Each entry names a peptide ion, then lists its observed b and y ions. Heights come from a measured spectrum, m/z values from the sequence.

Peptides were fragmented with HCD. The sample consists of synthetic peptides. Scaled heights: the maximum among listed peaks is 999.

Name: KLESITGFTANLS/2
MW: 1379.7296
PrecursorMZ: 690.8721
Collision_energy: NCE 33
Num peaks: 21
106.0499 51 y1
219.1339 667 y2
242.1863 157 b2
333.1768 111 y3
371.2289 250 b3
404.2140 25 y4
438.7449 49 b8++
458.2609 143 b4
489.2687 292 b9++
505.2617 46 y5
524.7873 64 b10++
571.3450 526 b5
581.8088 72 b11++
638.3508 271 b12++
672.3926 370 b6
729.4141 444 b7
810.3992 28 y8
876.4825 768 b8
977.5302 488 b9
1048.5674 649 b10
1162.6102 999 b11

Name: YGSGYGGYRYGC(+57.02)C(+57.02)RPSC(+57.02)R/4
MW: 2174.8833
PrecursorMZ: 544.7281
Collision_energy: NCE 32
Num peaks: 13
175.1190 33 y1
221.0921 95 b2
308.1241 10 b3
338.1714 8 y5++
418.1867 8 y6++
519.2344 38 y4
531.2274 18 y12+++
550.2345 113 y13+++
604.5889 60 y14+++
608.2444 19 y9++
623.5961 167 y15+++
652.6068 541 y16+++
671.6140 999 y17+++

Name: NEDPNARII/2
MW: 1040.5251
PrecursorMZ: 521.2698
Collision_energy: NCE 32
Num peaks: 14
132.1019 26 y1
244.0928 206 b2
245.1860 11 y2
342.2136 148 y6++
359.1198 90 b3
399.7271 6 y7++
401.2871 26 y3
472.3242 55 y4
586.3671 88 y5
683.4199 999 y6
797.3536 18 b7
798.4468 255 y7
910.4377 8 b8
927.4894 19 y8

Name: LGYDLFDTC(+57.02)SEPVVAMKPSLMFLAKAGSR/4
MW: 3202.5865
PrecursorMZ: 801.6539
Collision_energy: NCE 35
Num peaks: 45
171.1128 263 b2
175.1190 164 y1
259.6559 33 y5++
295.1745 50 y6++
319.1725 143 y3
334.1761 124 b3
351.7165 60 y7++
390.2096 366 y4
425.2507 71 y8++
449.2031 739 b4
469.2710 27 y13+++
490.7709 48 y9++
518.3045 274 y5
547.3130 34 y10++
562.2871 168 b5
569.6530 89 y16+++
589.3416 417 y6
590.8290 36 y11++
635.0267 291 y18+++
639.3553 562 y12++
702.4257 188 y7
703.4028 334 y13++
707.0516 48 y20+++
709.3555 92 b6
760.3951 120 y21+++
768.9231 117 y14++
804.4417 293 y15++
824.3825 76 b7
849.4941 238 y8
853.9758 274 y16++
903.5101 60 y17++
952.0364 763 y18++
980.5346 169 y9
1016.5577 92 y19++
1060.0737 136 y20++
1093.6187 71 y10
1140.0891 91 y21++
1180.6506 68 y11
1190.6129 92 y22++
1248.1263 56 y23++
1277.7035 999 y12
1301.5354 50 b11
1405.7985 95 y13
1536.8389 61 y14
1607.8760 65 y15

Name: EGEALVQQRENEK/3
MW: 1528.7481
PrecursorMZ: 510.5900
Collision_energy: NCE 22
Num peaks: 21
147.1128 4 y1
187.0713 12 b2
276.1554 1 y2
316.1139 7 b3
338.1747 8 y5++
387.1510 2 b4
390.1983 3 y3
402.2039 35 y6++
466.2332 265 y7++
500.2351 3 b5
506.2645 1 b9++
515.7675 999 y8++
519.2409 2 y4
572.3094 436 y9++
599.3035 4 b6
607.8280 291 y10++
672.3493 53 y11++
692.3286 2 b12++
700.8600 29 y12++
803.4006 1 y6
931.4592 1 y7

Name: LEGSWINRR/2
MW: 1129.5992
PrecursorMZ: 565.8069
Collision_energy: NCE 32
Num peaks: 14
175.1190 256 y1
243.1339 253 b2
300.1554 50 b3
331.2201 18 y2
372.7168 46 y5++
387.1874 31 b4
416.2328 66 y6++
444.7436 999 y7++
509.2649 165 y8++
558.3470 37 y4
573.2667 18 b5
744.4264 25 y5
956.4948 70 b8
1017.5225 16 y8

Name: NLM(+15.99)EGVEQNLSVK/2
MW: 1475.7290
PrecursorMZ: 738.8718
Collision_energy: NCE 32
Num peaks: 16
147.1128 305 y1
228.1343 443 b2
246.1812 184 y2
333.2133 384 y3
375.1697 462 b3
446.2973 170 y4
504.2122 69 b4
560.3402 241 y5
625.3083 132 y11++
660.3021 87 b6
688.3988 375 y6
817.4414 955 y7
916.5098 256 y8
973.5313 999 y9
1102.5739 958 y10
1249.6093 368 y11

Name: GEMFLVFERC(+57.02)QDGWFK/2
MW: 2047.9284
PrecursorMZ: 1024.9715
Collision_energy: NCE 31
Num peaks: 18
147.1128 441 y1
187.0713 134 b2
294.1812 999 y2
318.1118 462 b3
465.1802 349 b4
537.2820 963 y4
578.2643 162 b5
652.3090 113 y5
677.3327 153 b6
736.3430 132 y11++
931.9395 142 y14++
1096.4993 113 y8
1225.5419 101 y9
1372.6102 405 y10
1471.6787 338 y11
1512.6610 484 b12
1569.6825 105 b13
1755.7617 121 b14

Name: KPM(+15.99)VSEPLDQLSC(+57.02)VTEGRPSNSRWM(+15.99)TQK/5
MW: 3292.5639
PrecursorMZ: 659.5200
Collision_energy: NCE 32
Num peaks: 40
147.1128 158 y1
226.1550 46 b2
275.1714 24 y2
280.1490 14 b5++
344.6703 15 b6++
373.1904 16 b3
393.1967 172 b7++
449.7388 32 b8++
472.2588 80 b4
488.5772 18 y12+++
507.2522 63 b9++
531.5914 19 y13+++
559.2908 59 b5
565.2740 81 y14+++
571.2816 58 b10++
598.2968 124 y15+++
625.8010 33 y10++
627.8235 83 b11++
651.6404 178 y16+++
671.3396 57 b12++
680.6511 614 y17+++
688.3334 999 b6
718.3457 200 y18+++
732.3622 91 y12++
761.0319 34 y19+++
785.3862 106 b7
796.8835 75 y13++
799.3742 129 y20+++
810.3860 30 b22+++
847.4073 285 y14++
865.4349 94 y6
896.9416 122 y15++
898.4703 142 b8
915.9343 28 b16++
924.4462 39 b24+++
976.9569 71 y16++
1013.4972 104 b9
1020.4729 182 y17++
1077.0150 50 y18++
1141.5558 52 b10